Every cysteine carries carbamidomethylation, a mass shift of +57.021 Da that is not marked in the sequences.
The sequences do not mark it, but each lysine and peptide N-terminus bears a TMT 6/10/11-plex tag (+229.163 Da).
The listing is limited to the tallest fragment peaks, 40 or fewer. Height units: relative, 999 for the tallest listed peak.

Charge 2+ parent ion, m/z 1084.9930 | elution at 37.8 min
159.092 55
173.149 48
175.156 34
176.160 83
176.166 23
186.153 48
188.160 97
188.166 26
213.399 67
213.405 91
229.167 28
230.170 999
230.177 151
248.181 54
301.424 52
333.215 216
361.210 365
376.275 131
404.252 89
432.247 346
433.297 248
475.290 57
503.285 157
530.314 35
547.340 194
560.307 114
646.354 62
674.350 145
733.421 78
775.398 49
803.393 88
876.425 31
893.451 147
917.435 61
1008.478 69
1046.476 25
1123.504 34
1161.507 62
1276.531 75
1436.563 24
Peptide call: MAAGNENEDDCWNGK - 99%
Mods: only the fixed ones
Molecular formula: C83[13C]8H139N23[15N]2O32S2
Calculated monoisotopic mass: 2167.9668 Da
Mass error: +2.1 ppm
Intensity explained: 83%
Backbone bonds with an ion: 14 of 14
Peak labels: 230.170 is intact tag, 361.210 is b1, 432.247 is b2, 433.297 is y2, 333.215 is a1, 547.340 is y3, 503.285 is b3, 893.451 is y5, 674.350 is b5, 376.275 is y1, 560.307 is b4, 404.252 is a2, 803.393 is b6, 733.421 is y4, 1276.531 is b10, 1008.478 is y6, 646.354 is a5, 1161.507 is b9, 917.435 is b7, 475.290 is a3, 159.092 is imm W, 775.398 is a6, 530.314 is y3-NH3, 1123.504 is y7, 876.425 is y5-NH3, 1046.476 is b8, 1436.563 is b11

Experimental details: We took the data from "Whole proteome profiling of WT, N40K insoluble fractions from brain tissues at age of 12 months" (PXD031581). Source organism: Mus musculus. Proteins were proteolysed with trypsin. Instrument used: Q Exactive HF. Fragmentation used: HCD.